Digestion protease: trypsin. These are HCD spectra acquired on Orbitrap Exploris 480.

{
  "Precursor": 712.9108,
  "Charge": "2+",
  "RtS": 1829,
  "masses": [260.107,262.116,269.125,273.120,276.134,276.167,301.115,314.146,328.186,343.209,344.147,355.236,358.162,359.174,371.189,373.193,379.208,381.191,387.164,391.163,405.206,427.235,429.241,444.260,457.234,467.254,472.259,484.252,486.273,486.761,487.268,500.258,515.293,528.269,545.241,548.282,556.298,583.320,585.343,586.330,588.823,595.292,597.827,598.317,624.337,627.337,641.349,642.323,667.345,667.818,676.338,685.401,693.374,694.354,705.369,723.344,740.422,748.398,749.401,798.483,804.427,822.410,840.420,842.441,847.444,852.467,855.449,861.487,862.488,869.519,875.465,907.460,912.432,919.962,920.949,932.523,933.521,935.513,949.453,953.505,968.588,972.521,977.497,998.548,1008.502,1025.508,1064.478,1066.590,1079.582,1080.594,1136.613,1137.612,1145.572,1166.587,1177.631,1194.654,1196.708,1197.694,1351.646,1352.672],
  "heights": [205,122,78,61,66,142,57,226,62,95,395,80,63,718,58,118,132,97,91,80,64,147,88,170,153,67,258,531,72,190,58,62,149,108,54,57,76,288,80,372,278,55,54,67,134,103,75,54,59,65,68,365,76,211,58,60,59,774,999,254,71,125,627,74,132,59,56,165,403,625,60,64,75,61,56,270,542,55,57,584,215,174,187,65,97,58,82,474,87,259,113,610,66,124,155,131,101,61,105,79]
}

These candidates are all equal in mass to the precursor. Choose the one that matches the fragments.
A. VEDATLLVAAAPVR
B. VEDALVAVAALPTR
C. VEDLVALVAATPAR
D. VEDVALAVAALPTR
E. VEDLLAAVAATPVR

(C)
Per candidate, the matched b and y ions number 2 for A, 6 for B, 14 for C, 5 for D and 5 for E.

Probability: 0.99
Assigned peaks:
m/z 343.209: y3
m/z 444.260: y4
m/z 515.293: y5
m/z 586.330: y6
m/z 685.401: y7
m/z 798.483: y8
m/z 869.519: y9
m/z 968.588: y10
m/z 1196.708: y12
m/z 344.147: b3
m/z 457.234: b4
m/z 556.298: b5
m/z 627.337: b6
m/z 740.422: b7
m/z 427.235: y4-NH3
Further peaks fit a co-eluting peptide: ASQGFALPFVETR/2 at m/z 711.87, with y2 276.167, y6 748.398, y7 861.487, y8 932.523, y10 1136.613